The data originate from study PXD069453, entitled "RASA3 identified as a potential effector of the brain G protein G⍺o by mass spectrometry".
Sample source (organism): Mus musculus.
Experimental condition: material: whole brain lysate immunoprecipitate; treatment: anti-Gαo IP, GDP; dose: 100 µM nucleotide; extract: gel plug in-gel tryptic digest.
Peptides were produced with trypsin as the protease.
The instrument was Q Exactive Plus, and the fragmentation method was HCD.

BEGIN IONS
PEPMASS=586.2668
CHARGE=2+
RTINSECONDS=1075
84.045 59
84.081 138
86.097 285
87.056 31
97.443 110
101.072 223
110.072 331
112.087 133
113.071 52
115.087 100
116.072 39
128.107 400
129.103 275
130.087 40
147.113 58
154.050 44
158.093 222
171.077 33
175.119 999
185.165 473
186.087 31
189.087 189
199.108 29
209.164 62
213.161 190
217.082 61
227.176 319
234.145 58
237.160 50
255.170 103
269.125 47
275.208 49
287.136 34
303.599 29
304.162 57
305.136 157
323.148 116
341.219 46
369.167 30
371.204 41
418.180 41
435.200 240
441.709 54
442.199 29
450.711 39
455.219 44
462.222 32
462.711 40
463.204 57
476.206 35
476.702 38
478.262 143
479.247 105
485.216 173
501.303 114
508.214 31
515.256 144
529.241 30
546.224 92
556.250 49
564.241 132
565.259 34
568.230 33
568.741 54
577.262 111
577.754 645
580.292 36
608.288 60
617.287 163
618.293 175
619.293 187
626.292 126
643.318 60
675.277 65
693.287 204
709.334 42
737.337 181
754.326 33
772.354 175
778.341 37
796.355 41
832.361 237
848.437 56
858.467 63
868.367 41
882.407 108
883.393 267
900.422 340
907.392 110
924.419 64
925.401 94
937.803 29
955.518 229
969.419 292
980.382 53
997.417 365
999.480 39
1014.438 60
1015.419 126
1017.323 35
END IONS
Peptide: NAHREEMER (99%)
Modifications: none | Monoisotopic mass: 1170.5200 Da | Precursor mass error: -0.8 ppm | Matched intensity: 43% | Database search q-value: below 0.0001 | From protein: Myosin phosphatase Rho-interacting protein (Mprip, P97434) | Observed mass: 1170.519 Da | Order not fixed by the main ion series: none
Explained peaks:
| m/z | ion |
|---|---|
| 175.119 | y1 |
| 577.754 | precursor-NH3^2+ |
| 997.417 | b8 |
| 110.072 | Imm-H |
| 969.419 | y7-NH3 |
| 435.200 | y3 |
| 832.361 | y6-NH3 |
| 158.093 | a2 |
| 693.287 | y5 |
| 737.337 | b6 |
| 485.216 | y7-NH3^2+ |
| 305.136 | b3-H2O |
| 112.087 | Imm-R-NH3 |
| 564.241 | y4 |
| 323.148 | b3 |
| 577.262 | precursor-H2O^2+ |
| 479.247 | b4 |
| 546.224 | y4-H2O |
| 675.277 | y5-H2O |
| 608.288 | b5 |
| 84.045 | Imm-E-H2O |
| 304.162 | y2 |
| 980.382 | b8-NH3 |
| 709.334 | a6 |
| 418.180 | y3-NH3 |
| 868.367 | b7 |
| 580.292 | a5 |
| 287.136 | y2-NH3 |
| 462.222 | b4-NH3 |
| 87.056 | a1 |
| 186.087 | b2 |
| 369.167 | b6^2+ |
| 529.241 | y8^2+ |